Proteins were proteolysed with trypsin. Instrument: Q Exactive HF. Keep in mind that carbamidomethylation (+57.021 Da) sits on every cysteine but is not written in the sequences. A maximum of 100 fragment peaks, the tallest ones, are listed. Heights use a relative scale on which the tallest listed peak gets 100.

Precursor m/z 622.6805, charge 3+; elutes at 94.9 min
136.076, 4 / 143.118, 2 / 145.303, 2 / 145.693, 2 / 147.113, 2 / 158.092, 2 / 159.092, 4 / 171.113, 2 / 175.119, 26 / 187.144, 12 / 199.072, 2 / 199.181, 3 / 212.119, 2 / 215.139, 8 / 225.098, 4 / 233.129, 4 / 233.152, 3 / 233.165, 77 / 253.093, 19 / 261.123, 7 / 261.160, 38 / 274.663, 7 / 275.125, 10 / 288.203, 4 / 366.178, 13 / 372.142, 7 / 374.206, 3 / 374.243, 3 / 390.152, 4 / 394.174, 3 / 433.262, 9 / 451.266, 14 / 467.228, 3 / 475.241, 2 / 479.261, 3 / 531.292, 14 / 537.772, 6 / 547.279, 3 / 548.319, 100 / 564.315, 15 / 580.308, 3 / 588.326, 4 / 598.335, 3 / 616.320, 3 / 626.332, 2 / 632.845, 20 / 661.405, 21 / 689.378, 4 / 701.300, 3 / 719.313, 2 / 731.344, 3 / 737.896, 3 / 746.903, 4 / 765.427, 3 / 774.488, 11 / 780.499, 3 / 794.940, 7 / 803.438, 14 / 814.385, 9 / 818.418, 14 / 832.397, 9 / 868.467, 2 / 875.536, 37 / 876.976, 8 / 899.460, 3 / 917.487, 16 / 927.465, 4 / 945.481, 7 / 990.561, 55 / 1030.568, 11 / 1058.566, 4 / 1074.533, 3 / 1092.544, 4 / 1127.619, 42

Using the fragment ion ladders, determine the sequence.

The precursor has m/z 622.6805 and charge 3+, which gives a neutral mass of 1865.020 Da.

y-ion ladder, read starting at the C-terminus, from H2O plus a proton (19.018):
y1 175.119: +156.101 = R
y2 288.203: +113.084 = L/I
y3 451.266: +163.063 = Y
y4 548.319: +97.053 = P
y5 661.405: +113.086 = L/I
y6 774.488: +113.083 = L/I
y7 875.536: +101.048 = T
y8 990.561: +115.025 = D
y9 1127.619: +137.058 = H
What is left from the last y ion to MH+: 738.41 = an open gap

In the b series, reading runs from the N-terminus and begins at a proton (1.007):
b2 261.160: +260.153 = perhaps F + L/I (order unknown)
b3 374.243: +113.083 = L/I
b? 1092.544: +718.301 = an open gap

b 374.243 plus y 1127.619 differs from the neutral mass plus two protons by 365.17 = an open gap

Combined: <260.153>L<365.17>HDTLLPYLR. These steps give only the mass of each gap. L is written for L/I.

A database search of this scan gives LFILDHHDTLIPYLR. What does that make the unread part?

260.153 Da is LF, whose residues add up to 260.152.
365.17 Da is LDH, whose residues add up to 365.170.
The peptide's calculated mass is 1865.020 Da.

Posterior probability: 99%
Annotation: 136.076 Y immonium; 158.092 y1-NH3; 175.119 y1; 187.144 TL-CO internal; 215.139 TL internal; 225.098 DH-CO internal; 233.129 PY-CO internal; 233.165 a2; 253.093 DH internal; 261.123 PY internal; 261.160 b2; 274.663 y4^2+; 275.125 HH internal; 288.203 y2; 366.178 LDH internal; 374.206 IPY internal; 374.243 b3; 390.152 DHH internal; 451.266 y3; 467.228 HDTL internal; 479.261 ILDH internal; 531.292 y4-NH3; 537.772 b9-H2O^2+; 548.319 y4; 564.315 y9^2+; 632.845 y10^2+; 661.405 y5; 737.896 y12-H2O^2+; 746.903 y12^2+; 774.488 y6; 803.438 y13^2+; 868.467 y14-NH3^2+; 875.536 y7; 876.976 y14^2+; 990.561 y8; 1074.533 b9-H2O; 1092.544 b9; 1127.619 y9